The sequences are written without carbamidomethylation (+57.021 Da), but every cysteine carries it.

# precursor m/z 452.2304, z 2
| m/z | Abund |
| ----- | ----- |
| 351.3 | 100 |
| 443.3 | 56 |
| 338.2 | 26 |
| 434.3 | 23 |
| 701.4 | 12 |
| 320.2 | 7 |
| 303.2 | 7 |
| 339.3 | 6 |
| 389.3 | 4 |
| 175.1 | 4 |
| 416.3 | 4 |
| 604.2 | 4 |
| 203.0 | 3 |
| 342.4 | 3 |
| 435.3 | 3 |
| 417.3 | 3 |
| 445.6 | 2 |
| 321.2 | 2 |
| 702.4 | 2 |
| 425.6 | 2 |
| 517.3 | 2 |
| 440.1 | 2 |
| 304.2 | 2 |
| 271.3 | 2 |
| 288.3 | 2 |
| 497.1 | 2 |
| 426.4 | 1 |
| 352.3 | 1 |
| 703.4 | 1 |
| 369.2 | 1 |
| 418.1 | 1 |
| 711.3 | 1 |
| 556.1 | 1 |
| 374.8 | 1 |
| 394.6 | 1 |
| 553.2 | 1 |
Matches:
1. DSPSQTLR (99%)
Formula: C36H62N12O15
Intensity explained: 62%
Cleavages seen: 4 of 7
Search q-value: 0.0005
Precursor neutral mass: 902.446 Da
Labelled peaks: 351.3 is y6^2 | 443.3 is prec-18^2 | 701.4 is y6 | 389.3 is y3 | 604.2 is y5 | 203.0 is b2 | 702.4 is y6 13C | 517.3 is y4

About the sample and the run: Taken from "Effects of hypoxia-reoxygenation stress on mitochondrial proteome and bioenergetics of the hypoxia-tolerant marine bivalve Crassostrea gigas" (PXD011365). The material is from Magallana gigas. The sample: material: gill mitochondria; extract: phosphoprotein-enriched mitochondrial proteins. The protease here was trypsin. Expect fragment mass errors of up to 0.5 m/z.